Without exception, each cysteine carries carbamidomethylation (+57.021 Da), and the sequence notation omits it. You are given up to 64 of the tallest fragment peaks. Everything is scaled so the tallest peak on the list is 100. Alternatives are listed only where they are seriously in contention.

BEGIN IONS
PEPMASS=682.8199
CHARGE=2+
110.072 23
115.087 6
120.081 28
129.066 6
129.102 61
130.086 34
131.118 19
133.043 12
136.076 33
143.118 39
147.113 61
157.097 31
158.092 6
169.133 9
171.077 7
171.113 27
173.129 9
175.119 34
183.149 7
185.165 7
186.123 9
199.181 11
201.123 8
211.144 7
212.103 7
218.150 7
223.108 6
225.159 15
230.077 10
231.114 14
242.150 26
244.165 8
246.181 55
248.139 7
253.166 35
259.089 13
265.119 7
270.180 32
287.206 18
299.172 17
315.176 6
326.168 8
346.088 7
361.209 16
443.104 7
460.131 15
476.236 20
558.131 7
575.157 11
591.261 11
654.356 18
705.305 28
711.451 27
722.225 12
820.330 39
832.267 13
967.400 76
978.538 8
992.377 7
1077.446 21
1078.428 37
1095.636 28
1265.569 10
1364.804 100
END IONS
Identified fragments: 120.08 imm F, 129.10 a2, 130.09 y1-NH3, 143.12 internal GL-CO, 147.11 y1, 157.10 b2, 171.11 internal GL, 230.08 internal DN, 242.15 internal LQ, 246.18 y2, 270.18 b3, 299.17 internal GLQ, 346.09 internal DDD, 361.21 y3, 460.13 internal DNDD, 476.24 y4, 591.26 y5, 705.31 y6, 820.33 y7, 967.40 y8, 1077.45 y9-H2O, 1078.43 y9-NH3, 1265.57 y11
Suggested sequence: VGLQFDNDDDVK (secure, 99%)
Modifications: none
Elemental formula: C58H89N15O23
Calculated monoisotopic mass: 1363.6256 Da
Bond coverage: 11 of 11
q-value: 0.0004
Order taken from the database: none

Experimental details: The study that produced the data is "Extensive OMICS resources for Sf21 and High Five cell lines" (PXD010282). Organisms in this study: Spodoptera frugiperda and Trichoplusia ni. Experimental condition: strain: Sf21; material: cells; extract: tryptic peptides, high pH reversed-phase prefractionated; method: MaxQuant Andromeda peak list, HCD FTMS. The peptides come from proteins digested with trypsin. Note that fragments of known charge are reported as if singly charged.